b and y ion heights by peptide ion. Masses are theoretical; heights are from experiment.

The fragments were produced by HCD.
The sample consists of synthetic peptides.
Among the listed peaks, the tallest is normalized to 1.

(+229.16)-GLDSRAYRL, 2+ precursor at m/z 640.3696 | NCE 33
287.192(0.01) b1
288.203(0.01) y2
383.222(0.10) y6^2+
400.276(0.02) b2
496.772(0.01) b7^2+
497.277(0.01) y8^2+
515.303(0.41) b3
522.303(0.03) y4
574.822(1.00) b8^2+
602.335(0.01) b4
758.436(0.01) b5
765.437(0.22) y6
992.536(0.02) b7
993.548(0.01) y8

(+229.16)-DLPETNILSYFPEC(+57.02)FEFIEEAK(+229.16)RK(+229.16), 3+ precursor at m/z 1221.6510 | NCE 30
345.197(0.79) b1
376.276(0.18) y1
445.321(0.04) y3^2+
458.281(1.00) b2
480.840(0.22) y4^2+
532.377(0.05) y2
545.361(0.23) y5^2+
555.334(0.05) b3
609.882(0.05) y6^2+
666.424(0.06) y7^2+
684.377(0.25) b4
739.958(0.22) y8^2+
785.424(0.13) b5
804.480(0.04) y9^2+
878.014(0.06) y10^2+
889.635(0.03) y3
899.467(0.34) b6
958.029(0.14) y11^2+
960.672(0.05) y4
1012.551(0.26) b7
1022.551(0.01) y12^2+
1071.077(0.56) y13^2+
1089.714(0.04) y5
1125.635(0.19) b8
1144.611(0.22) y14^2+
1212.667(0.15) b9
1218.757(0.08) y6
1226.143(0.14) y15^2+
1269.659(0.28) y16^2+
1326.201(0.20) y17^2+
1331.841(0.04) y7
1375.731(0.07) b10
1382.743(0.06) y18^2+
1439.764(0.07) y19^2+
1478.910(0.04) y8
1490.288(0.08) y20^2+
1522.799(0.11) b11
1554.809(0.02) y21^2+
1603.336(0.34) y22^2+
1607.952(0.03) y9
1644.339(0.02) b23^2+
1659.878(0.08) y23^2+
1915.051(0.01) y11

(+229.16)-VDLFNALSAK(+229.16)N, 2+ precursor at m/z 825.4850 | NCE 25
329.239(0.33) b1
444.266(0.70) b2
490.319(0.16) y2
557.350(0.23) b3
561.356(0.11) y3
648.388(0.26) y4
704.418(0.19) b4
759.458(1.00) b10^2+
761.472(0.14) y5
818.461(0.16) b5
832.509(0.13) y6
889.498(0.15) b6
946.552(0.15) y7
1002.582(0.11) b7
1089.614(0.06) b8
1093.620(0.13) y8
1206.704(0.17) y9
1321.731(0.05) y10

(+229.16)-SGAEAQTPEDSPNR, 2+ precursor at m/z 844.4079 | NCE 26
175.119(0.03) y1
317.202(0.05) b1
374.224(0.03) b2
386.215(0.04) y3
445.261(0.04) b3
473.247(1.00) y4
574.303(0.13) b4
588.274(0.10) y5
645.341(0.05) b5
773.399(0.09) b6
814.369(0.12) y7
874.447(0.17) b7
915.417(0.07) y8
1043.475(0.04) y9
1100.542(0.08) b9
1114.512(0.08) y10
1215.569(0.74) b10
1243.555(0.03) y11
1302.601(0.05) b11
1314.592(0.02) y12
1371.614(0.04) y13

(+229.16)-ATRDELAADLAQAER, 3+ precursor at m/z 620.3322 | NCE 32
175.119(0.42) y1
301.207(0.05) b1
337.195(0.26) b4^2+
375.199(0.05) y3
401.716(0.32) b5^2+
458.258(0.11) b6^2+
493.777(0.16) b7^2+
503.257(0.11) y4
529.285(0.11) y10^2+
574.294(0.21) y5
586.809(1.00) b9^2+
643.351(0.21) b10^2+
678.870(0.26) b11^2+
687.378(0.42) y6
742.899(0.16) b12^2+
778.418(0.05) b13^2+
802.405(0.11) y7
842.939(0.11) b14^2+
873.442(0.11) y8
944.480(0.11) y9
1057.564(0.05) y10

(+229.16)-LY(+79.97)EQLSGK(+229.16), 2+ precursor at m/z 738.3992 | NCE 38
343.254(0.82) b1
376.276(0.38) y1
433.297(0.66) y2
520.329(1.00) y3
586.284(0.32) b2
633.413(0.45) y4
715.327(0.38) b3
761.472(0.26) y5
843.385(0.50) b4
890.514(0.22) y6
956.469(0.22) b5
1043.501(0.04) b6
1100.523(0.05) b7
1133.544(0.15) y7

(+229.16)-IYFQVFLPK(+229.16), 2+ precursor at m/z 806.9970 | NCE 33
343.254(0.27) b1
376.276(0.15) y1
473.328(1.00) y2
506.318(0.16) b2
586.413(0.16) y3
653.386(0.11) b3
733.481(0.20) y4
781.445(0.22) b4
832.549(0.10) y5
880.513(0.21) b5
960.608(0.06) y6
1027.581(0.29) b6
1107.676(0.06) y7
1140.666(0.26) b7
1270.740(0.09) y8

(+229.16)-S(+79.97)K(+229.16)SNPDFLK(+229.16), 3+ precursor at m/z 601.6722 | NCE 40
376.276(1.00) y1
377.717(0.05) b2^2+
397.169(0.10) b1
478.254(0.20) b4^2+
489.360(0.48) y2
584.294(0.11) b6^2+
636.428(0.93) y3
703.924(0.09) y8^2+
751.455(0.25) y4
848.508(0.61) y5
962.551(0.06) y6
1049.583(0.05) y7

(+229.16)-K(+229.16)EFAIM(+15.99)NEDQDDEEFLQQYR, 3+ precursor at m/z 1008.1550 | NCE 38
175.119(0.20) y1
294.218(0.04) b1^2+
338.182(0.13) y2
358.739(0.35) b2^2+
432.273(0.45) b3^2+
466.241(0.16) y3
467.792(1.00) b4^2+
524.334(0.55) b5^2+
594.299(0.21) y4
597.852(0.13) b6^2+
654.873(0.08) b7^2+
707.383(0.18) y5
716.471(0.12) b2
719.394(0.05) b8^2+
776.908(0.09) b9^2+
840.937(0.02) b10^2+
854.452(0.25) y6
863.539(0.19) b3
898.451(0.02) b11^2+
934.576(0.27) b4
955.964(0.02) b12^2+
983.495(0.16) y7
1047.660(0.14) b5
1085.007(0.02) b14^2+
1112.537(0.25) y8
1194.696(0.01) b6
1227.564(0.21) y9
1342.591(0.11) y10
1470.650(0.07) y11
1585.677(0.05) y12

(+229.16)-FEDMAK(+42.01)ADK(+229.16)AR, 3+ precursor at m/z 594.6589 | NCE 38
175.119(0.53) y1
246.156(0.08) y2
302.211(0.98) y3^2+
359.724(0.08) y4^2+
377.239(0.18) b1
395.243(0.08) y5^2+
480.295(0.08) y6^2+
506.281(0.19) b2
515.814(0.08) y7^2+
581.334(0.75) y8^2+
603.414(0.20) y3
621.308(1.00) b3
638.848(0.13) y9^2+
703.369(0.15) y10^2+
718.441(0.07) y4
752.349(0.25) b4
768.910(0.08) b9^2+
789.478(0.16) y5
804.429(0.28) b10^2+
823.386(0.26) b5
959.584(0.08) y6
993.491(0.10) b6
1030.621(0.08) y7
1064.528(0.03) b7
1179.555(0.14) b8

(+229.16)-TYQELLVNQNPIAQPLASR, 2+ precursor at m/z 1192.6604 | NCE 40
175.119(0.31) y1
262.151(0.05) y2
331.218(0.49) b1
333.188(0.08) y3
494.281(0.29) b2
543.325(0.46) y5
622.340(0.42) b3
671.383(0.10) y6
742.421(0.19) y7
751.382(1.00) b4
855.505(0.05) y8
864.466(0.66) b5
952.557(0.30) y9
977.551(0.55) b6
1066.600(0.12) y10
1076.619(0.20) b7
1190.662(0.10) b8
1194.659(0.08) y11
1308.702(0.20) y12
1318.720(0.05) b9
1407.770(0.17) y13
1432.763(0.05) b10
1520.854(0.16) y14
1633.938(0.09) y15
1762.981(0.05) y16

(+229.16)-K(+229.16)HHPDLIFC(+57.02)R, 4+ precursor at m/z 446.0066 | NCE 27
175.119(0.07) y1
241.613(0.01) y3^2+
287.853(0.03) b3^3+
294.218(0.02) b1^2+
335.150(0.04) y2
358.547(0.49) b5^3+
362.747(0.29) b2^2+
396.241(0.14) b6^3+
431.277(1.00) b3^2+
433.936(0.03) b7^3+
460.737(0.34) y7^2+
482.218(0.39) y3
537.316(0.13) b5^2+
587.428(0.02) b1
593.858(0.12) b6^2+
595.302(0.20) y4
650.401(0.02) b7^2+
708.386(0.22) y5
724.487(0.06) b2
823.413(0.14) y6
920.466(0.04) y7